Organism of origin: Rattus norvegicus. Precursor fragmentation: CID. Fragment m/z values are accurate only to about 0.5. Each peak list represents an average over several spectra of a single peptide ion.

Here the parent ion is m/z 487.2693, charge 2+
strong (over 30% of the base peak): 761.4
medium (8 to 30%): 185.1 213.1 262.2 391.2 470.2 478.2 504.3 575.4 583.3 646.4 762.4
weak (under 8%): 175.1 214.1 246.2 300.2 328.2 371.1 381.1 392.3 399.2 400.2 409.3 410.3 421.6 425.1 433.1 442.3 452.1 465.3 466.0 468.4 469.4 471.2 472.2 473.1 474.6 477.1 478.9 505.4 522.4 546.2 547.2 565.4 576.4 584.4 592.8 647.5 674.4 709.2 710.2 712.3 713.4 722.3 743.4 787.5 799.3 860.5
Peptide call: LVDAALESR [99%]
Modified residues: none
Chemical formula: C41H72N12O15
Bond coverage: 6 of 8
Annotated peaks: 185.1 -> a2 | 213.1 -> b2 | 262.2 -> y2 | 328.2 -> b3 | 391.2 -> y3 | 392.3 -> y3 M+1 | 399.2 -> b4 | 400.2 -> b4 M+1 | 470.2 -> b5 | 471.2 -> b5 M+1 | 478.2 -> precursor-H2O^2+ | 504.3 -> y4 | 505.4 -> y4 M+1 | 575.4 -> y5 | 576.4 -> y5 M+1 | 583.3 -> b6 | 584.4 -> b6 M+1 | 646.4 -> y6 | 647.5 -> y6 M+1 | 712.3 -> b7 | 713.4 -> b7 M+1 | 761.4 -> y7 | 762.4 -> y7 M+1